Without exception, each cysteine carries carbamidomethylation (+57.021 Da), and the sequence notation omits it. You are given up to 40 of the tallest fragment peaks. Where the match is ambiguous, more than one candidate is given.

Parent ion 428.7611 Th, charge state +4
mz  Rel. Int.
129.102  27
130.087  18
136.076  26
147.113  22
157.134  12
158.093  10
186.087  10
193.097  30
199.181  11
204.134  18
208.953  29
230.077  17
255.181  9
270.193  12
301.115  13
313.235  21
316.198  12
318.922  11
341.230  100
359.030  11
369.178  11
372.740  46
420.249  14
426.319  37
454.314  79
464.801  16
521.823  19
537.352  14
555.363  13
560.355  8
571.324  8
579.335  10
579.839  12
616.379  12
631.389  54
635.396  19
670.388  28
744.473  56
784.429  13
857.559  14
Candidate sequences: {"RIALTDNALIARSLGK": "very strong"}
Calculated monoisotopic mass: 1711.0105 Da
Intensity explained: 77%
Cleavages seen: 12 of 15
Protein: Large ribosomal subunit protein uL30 (RPL7, P18124)
Organism: Homo sapiens
Observed mass: 1711.015 Da
Peak identities:
y1: 147.113
y2: 204.134
y5: 560.355
y6: 631.389
y6^2: 316.198
y7: 744.473
y7^2: 372.740
y8: 857.559
y9^2: 464.801
y10^2: 521.823
y11^2: 579.335
b2: 270.193
b3: 341.230
b4: 454.314
b5: 555.363
b6: 670.388
b7: 784.429
y1-18: 129.102
y1-17: 130.087
b5-18: 537.352
a3: 313.235
a4: 426.319
NA-28 internal: 158.093
NA internal: 186.087
DN internal: 230.077
DNA internal: 301.115
y11^2 M+1: 579.839

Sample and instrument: Species of origin: Homo sapiens. Sample conditions: method: Q Exactive, LC-MS/MS. The proteins underwent trypsin digestion. For these spectra the fragmentation method was HCD.